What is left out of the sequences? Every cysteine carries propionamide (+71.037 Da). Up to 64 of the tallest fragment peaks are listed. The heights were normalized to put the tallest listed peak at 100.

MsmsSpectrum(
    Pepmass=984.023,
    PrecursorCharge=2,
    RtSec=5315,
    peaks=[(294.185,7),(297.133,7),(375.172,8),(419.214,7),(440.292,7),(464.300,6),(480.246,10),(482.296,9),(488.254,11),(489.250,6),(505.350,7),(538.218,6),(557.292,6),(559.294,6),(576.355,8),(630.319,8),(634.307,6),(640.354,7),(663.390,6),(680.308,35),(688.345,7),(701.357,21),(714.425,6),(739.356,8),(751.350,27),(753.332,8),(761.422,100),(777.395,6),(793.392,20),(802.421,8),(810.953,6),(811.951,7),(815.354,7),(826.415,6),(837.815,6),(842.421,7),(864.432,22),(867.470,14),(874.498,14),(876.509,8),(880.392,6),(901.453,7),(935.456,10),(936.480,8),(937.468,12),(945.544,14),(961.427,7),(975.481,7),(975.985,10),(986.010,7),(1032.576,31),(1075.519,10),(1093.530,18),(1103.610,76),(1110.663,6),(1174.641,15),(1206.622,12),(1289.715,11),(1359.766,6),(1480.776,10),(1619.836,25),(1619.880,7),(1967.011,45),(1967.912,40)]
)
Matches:
1. YAICSALAASALPALVM[Oxidation]SK (very high)
PTMs: oxidation on M17 | Calculated monoisotopic mass: 1966.0268 Da | Intensity explained: 48% | Backbone bonds with an ion: 9 of 18 | Residues the ladder does not order: Y1-I3, C4-A6, P13-L15, V16-K19
Fragment assignments: 480.246 is y4, 761.422 is y7, 874.498 is y8, 945.544 is y9, 1032.576 is y10, 1103.610 is y11, 1174.641 is y12, 1619.836 is y16, 680.308 is b6, 793.392 is b7, 864.432 is b8, 935.456 is b9, 1093.530 is b11, 1206.622 is b12, 1075.519 is b11-H2O, 375.172 is internal ICS

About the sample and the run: Sample origin: Homo sapiens. Recorded for this sample: material: cerebral cortex; clinical group: chronic traumatic encephalopathy; extract: sarkosyl-insoluble fraction. Digestion was done with trypsin. MS instrument: timsTOF Pro.